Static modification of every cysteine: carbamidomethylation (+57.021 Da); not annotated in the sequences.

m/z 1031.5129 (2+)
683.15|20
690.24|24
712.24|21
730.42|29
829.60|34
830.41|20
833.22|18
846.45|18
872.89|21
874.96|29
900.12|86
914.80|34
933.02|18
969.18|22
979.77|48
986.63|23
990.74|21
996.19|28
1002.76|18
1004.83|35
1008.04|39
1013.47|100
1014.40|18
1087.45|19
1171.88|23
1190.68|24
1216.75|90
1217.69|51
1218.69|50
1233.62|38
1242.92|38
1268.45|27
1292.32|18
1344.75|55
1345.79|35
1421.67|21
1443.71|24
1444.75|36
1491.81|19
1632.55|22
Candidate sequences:
#1 MNSSGAAVQGSGWVWLGLNK, strong
Mods: none
Molecular formula: C91H140N26O27S
Calculated monoisotopic mass: 2061.0102 Da
Precursor mass error: +0.5 ppm
Share of listed intensity explained: 32%
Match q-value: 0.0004
Stretches of unproven order: M1-A7, G10-W13, W15-K20
Fragment matches: y6 730.42, y7 829.60, y11 1216.75, y12 1344.75, y13 1443.71, b9 846.45, b13 1233.62, a8 690.24, y7 M+1 830.41, y11 M+1 1217.69, y12 M+1 1345.79

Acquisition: This sample is of Ceratopteris richardii origin. Protease used: trypsin. Source instrument: Orbitrap Fusion. Fragments were measured at unit resolution, so match them within 0.5 m/z.